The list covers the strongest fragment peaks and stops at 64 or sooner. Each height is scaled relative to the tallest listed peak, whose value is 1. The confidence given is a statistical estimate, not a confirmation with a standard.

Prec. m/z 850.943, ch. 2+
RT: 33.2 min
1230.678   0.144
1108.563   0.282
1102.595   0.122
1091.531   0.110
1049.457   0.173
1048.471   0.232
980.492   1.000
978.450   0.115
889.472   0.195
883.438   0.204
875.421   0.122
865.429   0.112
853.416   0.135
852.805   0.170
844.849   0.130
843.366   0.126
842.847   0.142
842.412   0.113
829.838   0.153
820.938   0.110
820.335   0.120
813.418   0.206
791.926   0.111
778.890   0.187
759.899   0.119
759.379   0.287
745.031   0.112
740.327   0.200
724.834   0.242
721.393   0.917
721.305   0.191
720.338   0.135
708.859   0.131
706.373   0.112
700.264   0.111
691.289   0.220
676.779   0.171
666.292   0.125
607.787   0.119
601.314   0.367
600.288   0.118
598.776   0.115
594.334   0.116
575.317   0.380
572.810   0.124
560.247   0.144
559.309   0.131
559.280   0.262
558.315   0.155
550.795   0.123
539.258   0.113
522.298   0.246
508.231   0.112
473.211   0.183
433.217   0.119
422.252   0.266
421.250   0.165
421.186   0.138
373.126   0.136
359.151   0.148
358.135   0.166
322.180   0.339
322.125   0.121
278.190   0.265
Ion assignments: 601.31 y5, 883.44 y8 +APN, 980.49 y9 +P, 1108.56 y10 +Q, 322.18 b3 +LAH, 421.25 b4 +V, 522.30 b5 +T, 721.39 b7 +AQ, 889.47 b9 +PA, 550.80 b11++ +PN, 865.43 y8-H2O, 433.22 y8-H2O++, 1091.53 y10-NH3, 575.32 b6-H2O
What it could be:
1) LAHVTAQPAPNPEDLK (probable)
PTMs: none; Elemental formula: C75H121N21O24; Cleavages seen: 8 of 15; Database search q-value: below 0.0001; Precursor neutral mass: 1699.871 Da; Residues the ladder does not order: L1-H3, P10-N11, P12-K16

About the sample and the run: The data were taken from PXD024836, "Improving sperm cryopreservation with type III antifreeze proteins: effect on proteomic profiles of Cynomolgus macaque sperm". Digestion of the proteins employed trypsin. Instrument: timsTOF Pro.